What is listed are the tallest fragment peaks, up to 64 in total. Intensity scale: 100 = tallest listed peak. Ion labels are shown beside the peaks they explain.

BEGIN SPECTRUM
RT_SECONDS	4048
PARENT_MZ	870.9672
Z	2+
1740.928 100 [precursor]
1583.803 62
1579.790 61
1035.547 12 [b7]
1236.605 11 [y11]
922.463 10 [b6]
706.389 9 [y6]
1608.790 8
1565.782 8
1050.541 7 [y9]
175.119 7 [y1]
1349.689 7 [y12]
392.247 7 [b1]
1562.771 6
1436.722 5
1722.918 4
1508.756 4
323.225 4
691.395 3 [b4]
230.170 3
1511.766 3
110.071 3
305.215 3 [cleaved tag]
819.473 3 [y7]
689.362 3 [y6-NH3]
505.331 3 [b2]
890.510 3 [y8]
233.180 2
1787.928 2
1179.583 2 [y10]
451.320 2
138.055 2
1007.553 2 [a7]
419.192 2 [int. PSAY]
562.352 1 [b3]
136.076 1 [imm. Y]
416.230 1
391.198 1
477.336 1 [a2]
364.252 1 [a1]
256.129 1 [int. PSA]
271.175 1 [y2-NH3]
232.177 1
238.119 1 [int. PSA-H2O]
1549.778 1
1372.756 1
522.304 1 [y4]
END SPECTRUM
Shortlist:
1) [TMTpro]-SIGEC[Carbamidomethyl]ALPSAYIR (0.99)
Share of listed intensity explained: 52% | Cleavages seen: 9 of 12 | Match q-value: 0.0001 | Organism: Rattus norvegicus | Measured neutral mass: 1739.920 Da

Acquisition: Source species: Rattus norvegicus. Sample details: material: hippocampus; time: aged (70 weeks old at start); tmt mix: ethanol gavage and water gavage rats; fraction: 3. The sample was digested using trypsin. Mass spectrometer: Q Exactive HF.